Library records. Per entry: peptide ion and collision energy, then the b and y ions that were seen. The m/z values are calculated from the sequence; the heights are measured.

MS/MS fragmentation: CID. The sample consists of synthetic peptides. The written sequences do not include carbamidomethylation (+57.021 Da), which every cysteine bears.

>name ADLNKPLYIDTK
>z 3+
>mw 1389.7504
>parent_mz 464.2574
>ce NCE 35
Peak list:
1) (602.850, 10000) (y10++)
2) (546.308, 1696) (y9++)
3) (660.364, 1696) (y11++)
4) (248.160, 1514) (y2)
5) (639.335, 1131) (y5)
6) (639.346, 1131) (b6)
7) (476.271, 908) (y4)
8) (187.071, 883) (b2)
9) (363.187, 815) (y3)
10) (572.306, 813) (b10++)
11) (320.171, 581) (y5++)
12) (320.177, 581) (b6++)
13) (489.287, 525) (y8++)
14) (752.419, 404) (y6)
15) (752.430, 404) (b7)
16) (376.713, 323) (y6++)
17) (376.719, 323) (b7++)
18) (425.239, 293) (y7++)
19) (300.155, 258) (b3)
20) (915.493, 251) (b8)
21) (238.639, 208) (y4++)
22) (849.472, 191) (y7)
23) (414.198, 155) (b4)
24) (514.792, 152) (b9++)
25) (542.293, 110) (b5)
26) (458.250, 32) (b8++)
27) (147.113, 28) (y1)
28) (977.567, 12) (y8)
29) (271.650, 10) (b5++)
30) (1143.604, 1) (b10)
31) (1028.578, 1) (b9)

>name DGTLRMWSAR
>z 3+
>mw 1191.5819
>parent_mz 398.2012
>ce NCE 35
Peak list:
1) (460.250, 10000) (y7++)
2) (510.774, 5625) (y8++)
3) (333.188, 4932) (y3)
4) (650.308, 3191) (y5)
5) (403.708, 2876) (y6++)
6) (519.267, 2351) (y4)
7) (539.285, 2073) (y9++)
8) (474.224, 1810) (b8++)
9) (274.103, 1359) (b3)
10) (325.658, 1091) (y5++)
11) (430.708, 953) (b7++)
12) (246.156, 915) (y2)
13) (173.056, 760) (b2)
14) (260.137, 630) (y4++)
15) (509.742, 550) (b9++)
16) (175.119, 518) (y1)
17) (337.668, 488) (b6++)
18) (272.148, 389) (b5++)
19) (543.289, 315) (b5)
20) (167.098, 301) (y3++)
21) (674.329, 93) (b6)
22) (860.408, 74) (b7)
23) (806.409, 60) (y6)
24) (919.493, 9) (y7)

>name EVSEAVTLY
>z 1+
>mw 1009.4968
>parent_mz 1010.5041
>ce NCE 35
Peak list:
1) (829.430, 10000) (b8)
2) (615.298, 2612) (b6)
3) (716.346, 2228) (b7)
4) (516.230, 661) (b5)
5) (782.393, 489) (y7)
6) (695.361, 355) (y6)
7) (495.281, 170) (y4)
8) (566.318, 121) (y5)
9) (445.193, 78) (b4)
10) (396.213, 49) (y3)
11) (316.150, 23) (b3)
12) (881.461, 19) (y8)

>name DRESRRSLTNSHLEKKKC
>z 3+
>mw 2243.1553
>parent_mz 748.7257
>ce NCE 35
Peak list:
1) (905.469, 10000) (b15++)
2) (692.376, 9449) (y5)
3) (722.882, 7856) (y12++)
4) (969.517, 6183) (b16++)
5) (922.500, 5374) (y15++)
6) (841.422, 4158) (b14++)
7) (608.313, 4047) (b10++)
8) (563.333, 4007) (y4)
9) (307.143, 4004) (y2)
10) (622.824, 3456) (y10++)
11) (720.359, 3210) (b12++)
12) (435.238, 3203) (y3)
13) (942.519, 2882) (y7)
14) (401.178, 2419) (b3)
15) (651.829, 1716) (b11++)
16) (644.311, 1442) (b5)
17) (805.460, 1228) (y6)
18) (776.901, 962) (b13++)
19) (878.984, 912) (y14++)
20) (471.763, 903) (y7++)
21) (551.292, 704) (b9++)
22) (272.135, 608) (b2)
23) (1033.564, 546) (b17++)
24) (1101.576, 413) (b9)
25) (1244.642, 385) (y10)
26) (1444.758, 277) (y12)
27) (572.301, 234) (y9++)
28) (1000.528, 221) (b8)
29) (444.226, 211) (b7++)
30) (322.659, 168) (b5++)
31) (1065.071, 162) (y17++)
32) (282.170, 155) (y4++)
33) (500.768, 114) (b8++)
34) (1302.651, 105) (b11)

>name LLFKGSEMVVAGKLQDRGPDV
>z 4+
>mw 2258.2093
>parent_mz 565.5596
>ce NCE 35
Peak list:
1) (627.844, 10000) (y12++)
2) (578.309, 5361) (y11++)
3) (543.289, 3384) (y5)
4) (542.791, 3127) (y10++)
5) (418.898, 2825) (y12+++)
6) (503.276, 2532) (b9++)
7) (906.475, 1704) (b8)
8) (677.378, 1694) (y13++)
9) (552.810, 1214) (b10++)
10) (1005.544, 973) (b9)
11) (451.921, 900) (y13+++)
12) (588.328, 861) (b11++)
13) (453.741, 790) (b8++)
14) (775.435, 690) (b7)
15) (495.601, 514) (y14+++)
16) (534.641, 481) (b15+++)
17) (502.339, 461) (b4)
18) (716.049, 444) (y20+++)
19) (514.280, 417) (y9++)
20) (714.717, 357) (b20+++)
21) (227.175, 217) (b2)
22) (450.233, 180) (y8++)
23) (625.017, 164) (b17+++)
24) (374.244, 160) (b3)
25) (879.446, 143) (y17++)
26) (658.315, 142) (y6)
27) (899.458, 126) (y8)
28) (559.360, 126) (b5)
29) (680.886, 118) (b13++)
30) (644.024, 95) (b18+++)
31) (737.429, 88) (b14++)
32) (676.375, 86) (b19+++)
33) (343.189, 64) (y9+++)
34) (807.419, 61) (y15++)
35) (586.633, 60) (y17+++)
36) (385.875, 60) (y11+++)
37) (272.148, 52) (y5++)
38) (387.187, 51) (y4)
39) (388.221, 49) (b7++)
40) (646.392, 46) (b6)
41) (233.113, 40) (y2)
42) (786.374, 31) (y7)
43) (330.166, 29) (y3)
44) (280.184, 21) (b5++)
45) (943.494, 17) (y18++)
46) (362.196, 17) (y10+++)
47) (393.691, 12) (y7++)
48) (965.533, 7) (b18++)
49) (801.458, 7) (b15++)

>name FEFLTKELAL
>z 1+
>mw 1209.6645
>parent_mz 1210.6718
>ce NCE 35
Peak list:
1) (1079.577, 10000) (b9)
2) (1008.540, 6406) (b8)
3) (895.456, 2913) (b7)
4) (638.318, 765) (b5)
5) (934.561, 632) (y8)
6) (766.413, 609) (b6)
7) (573.361, 466) (y5)
8) (674.408, 430) (y6)
9) (537.271, 354) (b4)
10) (424.187, 327) (b3)
11) (787.492, 116) (y7)
12) (1063.603, 24) (y9)
13) (445.266, 19) (y4)

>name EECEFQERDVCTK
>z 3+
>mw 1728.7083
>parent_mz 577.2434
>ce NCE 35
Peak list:
1) (591.782, 10000) (y9++)
2) (656.304, 5962) (y10++)
3) (518.248, 4736) (y8++)
4) (736.319, 3286) (y11++)
5) (454.219, 2347) (y7++)
6) (389.697, 706) (y6++)
7) (622.286, 540) (y5)
8) (408.191, 320) (y3)
9) (507.260, 245) (y4)
10) (259.092, 91) (b2)
11) (248.160, 61) (y2)
12) (548.166, 48) (b4)
13) (419.123, 37) (b3)
14) (612.235, 26) (b9++)
15) (800.840, 24) (y12++)
16) (778.388, 23) (y6)
17) (695.234, 15) (b5)
18) (741.785, 13) (b11++)
19) (792.309, 12) (b12++)
20) (254.133, 12) (y4++)
21) (907.430, 10) (y7)
22) (823.293, 10) (b6)
23) (952.335, 9) (b7)

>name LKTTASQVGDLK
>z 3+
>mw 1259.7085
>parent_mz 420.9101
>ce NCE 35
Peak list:
1) (432.245, 10000) (y4)
2) (531.314, 8931) (y5)
3) (260.197, 6108) (y2)
4) (409.224, 5269) (y8++)
5) (365.708, 4802) (b7++)
6) (501.267, 4001) (b10++)
7) (373.706, 2467) (y7++)
8) (515.319, 2089) (b5)
9) (510.272, 2017) (y10++)
10) (242.186, 1870) (b2)
11) (730.409, 1753) (b7)
12) (330.190, 1666) (y6++)
13) (602.351, 1368) (b6)
14) (574.320, 1158) (y11++)
15) (266.160, 1082) (y5++)
16) (659.372, 1046) (y6)
17) (301.679, 731) (b6++)
18) (343.234, 576) (b3)
19) (375.224, 576) (y3)
20) (444.282, 475) (b4)
21) (258.163, 345) (b5++)
22) (557.809, 339) (b11++)
23) (147.113, 297) (y1)
24) (746.404, 278) (y7)
25) (459.748, 150) (y9++)
26) (817.441, 126) (y8)
27) (415.243, 116) (b8++)
28) (172.121, 53) (b3++)
29) (222.644, 27) (b4++)
30) (829.478, 18) (b8)
31) (188.116, 11) (y3++)
32) (1019.537, 7) (y10)
33) (918.489, 4) (y9)
34) (886.499, 3) (b9)
35) (1001.526, 1) (b10)

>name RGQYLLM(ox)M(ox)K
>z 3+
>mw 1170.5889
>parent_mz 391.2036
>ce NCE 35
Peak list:
1) (554.268, 10000) (y4)
2) (505.252, 7319) (b4)
3) (309.672, 6416) (b5++)
4) (441.184, 2700) (y3)
5) (366.214, 2357) (b6++)
6) (618.336, 1743) (b5)
7) (277.637, 1700) (y4++)
8) (342.188, 1245) (b3)
9) (334.180, 928) (y5++)
10) (513.249, 549) (b8++)
11) (253.130, 464) (b4++)
12) (667.352, 462) (y5)
13) (439.731, 323) (b7++)
14) (294.148, 318) (y2)
15) (415.711, 302) (y6++)
16) (147.113, 280) (y1)
17) (221.095, 122) (y3++)
18) (508.251, 107) (y8++)
19) (731.420, 86) (b6)
20) (214.130, 51) (b2)
21) (171.598, 37) (b3++)
22) (830.415, 19) (y6)
23) (878.455, 12) (b7)

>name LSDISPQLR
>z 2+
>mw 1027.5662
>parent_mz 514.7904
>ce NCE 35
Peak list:
1) (600.346, 10000) (y5)
2) (828.457, 4158) (y7)
3) (429.234, 3528) (b4)
4) (316.150, 2477) (b3)
5) (713.430, 1824) (y6)
6) (201.123, 1383) (b2)
7) (915.489, 732) (y8)
8) (414.732, 461) (y7++)
9) (175.119, 439) (y1)
10) (458.248, 403) (y8++)
11) (288.203, 358) (y2)
12) (854.462, 286) (b8)
13) (741.378, 216) (b7)
14) (357.219, 155) (y6++)
15) (613.319, 139) (b6)
16) (416.262, 136) (y3)
17) (257.161, 29) (y4++)
18) (513.314, 5) (y4)

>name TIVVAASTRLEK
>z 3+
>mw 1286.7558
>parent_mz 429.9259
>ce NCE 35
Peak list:
1) (537.319, 10000) (y10++)
2) (487.785, 875) (y9++)
3) (215.139, 830) (b2)
4) (438.251, 180) (y8++)
5) (593.861, 128) (y11++)
6) (314.207, 126) (b3)
7) (402.732, 79) (y7++)
8) (413.276, 58) (b4)
9) (147.113, 18) (y1)
10) (367.214, 16) (y6++)
11) (571.332, 15) (b11++)
12) (506.811, 12) (b10++)
13) (484.313, 12) (b5)
14) (389.239, 10) (y3)
15) (875.495, 7) (y8)
16) (450.269, 7) (b9++)
17) (733.420, 7) (y6)
18) (276.155, 6) (y2)
19) (273.174, 6) (y4++)
20) (555.350, 5) (b6)
21) (804.457, 5) (y7)
22) (646.388, 4) (y5)
23) (195.123, 3) (y3++)
24) (1012.615, 1) (b10)
25) (974.563, 1) (y9)
26) (899.531, 1) (b9)
27) (642.382, 1) (b7)

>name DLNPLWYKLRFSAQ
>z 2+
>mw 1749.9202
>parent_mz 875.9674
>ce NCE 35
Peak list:
1) (704.890, 10000) (y11++)
2) (1012.557, 7271) (y8)
3) (1198.637, 4556) (y9)
4) (818.454, 4373) (y13++)
5) (721.399, 3672) (y6)
6) (849.494, 3423) (y7)
7) (761.912, 2805) (y12++)
8) (608.315, 2727) (y5)
9) (1408.774, 2168) (y11)
10) (739.377, 1625) (b6)
11) (1299.721, 1229) (b10)
12) (802.933, 1220) (b13++)
13) (1143.620, 1129) (b9)
14) (553.298, 811) (b5)
15) (902.441, 765) (b7)
16) (440.214, 692) (b4)
17) (599.822, 689) (y9++)
18) (723.898, 638) (b11++)
19) (1311.721, 567) (y10)
20) (767.414, 544) (b12++)
21) (650.364, 533) (b10++)
22) (452.214, 444) (y4)
23) (343.161, 367) (b3)
24) (1604.858, 266) (b13)
25) (656.364, 241) (y10++)
26) (1446.789, 217) (b11)
27) (1533.821, 145) (b12)
28) (1030.536, 110) (b8)
29) (1522.817, 107) (y12)
30) (305.146, 81) (y3)
31) (506.782, 49) (y8++)
32) (572.313, 35) (b9++)
33) (515.771, 22) (b8++)
34) (425.251, 19) (y7++)